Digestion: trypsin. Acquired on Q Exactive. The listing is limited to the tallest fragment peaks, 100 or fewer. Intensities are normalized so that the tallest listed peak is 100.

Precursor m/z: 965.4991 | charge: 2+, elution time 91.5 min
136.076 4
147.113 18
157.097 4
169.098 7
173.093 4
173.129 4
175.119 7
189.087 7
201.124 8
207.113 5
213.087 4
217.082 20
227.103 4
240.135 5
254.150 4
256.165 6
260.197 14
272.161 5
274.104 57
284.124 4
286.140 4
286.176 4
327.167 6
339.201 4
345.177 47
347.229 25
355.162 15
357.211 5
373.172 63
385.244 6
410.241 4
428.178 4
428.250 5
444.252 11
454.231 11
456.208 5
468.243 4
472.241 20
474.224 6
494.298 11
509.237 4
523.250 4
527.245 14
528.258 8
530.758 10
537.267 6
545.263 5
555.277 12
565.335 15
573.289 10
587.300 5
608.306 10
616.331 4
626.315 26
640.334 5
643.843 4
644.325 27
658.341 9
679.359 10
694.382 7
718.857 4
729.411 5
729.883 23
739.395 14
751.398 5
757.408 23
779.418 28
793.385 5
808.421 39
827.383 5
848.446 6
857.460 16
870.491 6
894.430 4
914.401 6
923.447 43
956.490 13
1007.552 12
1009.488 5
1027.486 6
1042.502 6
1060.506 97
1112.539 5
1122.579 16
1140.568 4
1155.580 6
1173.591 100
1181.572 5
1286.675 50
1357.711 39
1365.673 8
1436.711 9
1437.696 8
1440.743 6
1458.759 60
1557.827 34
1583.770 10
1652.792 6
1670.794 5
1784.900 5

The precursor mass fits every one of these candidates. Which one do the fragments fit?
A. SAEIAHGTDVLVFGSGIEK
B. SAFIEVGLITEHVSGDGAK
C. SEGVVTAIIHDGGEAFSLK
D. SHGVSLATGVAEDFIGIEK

Result: C, SEGVVTAIIHDGGEAFSLK.

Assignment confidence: near certain, 99%
Fragment annotation:
147.113	y1
157.097	int(GV)
173.093	int(TA)
173.129	int(VT-28)
189.087	a2
201.124	int(VT)
217.082	b2
254.150	int(VTA-18)
256.165	int(GVV)
260.197	y2
272.161	int(VTA)
274.104	b3
286.140	int(EGV)
286.176	int(TAI)
345.177	a4
347.229	y3
355.162	b4-18
357.211	int(GVVT)
373.172	b4
385.244	int(VTAI)
454.231	b5-18
472.241	b5
494.298	y4
530.758	y10^2
555.277	b6-18
565.335	y5
573.289	b6
587.300	y11^2
616.331	a7
626.315	b7-18
643.843	y12^2
644.325	b7
679.359	y13^2
694.382	y6
718.857	b15^2
729.411	a8
729.883	y14^2
739.395	b8-18
751.398	y7
757.408	b8
779.418	y15^2
808.421	y8
857.460	y17^2
870.491	b9
923.447	y9
956.490	precursor-18^2
1007.552	b10
1042.502	y10-18
1060.506	y10
1122.579	b11
1155.580	y11-18
1173.591	y11
1286.675	y12
1357.711	y13
1365.673	b14
1436.711	b15
1440.743	y14-18
1458.759	y14
1557.827	y15
1583.770	b16
1652.792	b17-18
1670.794	b17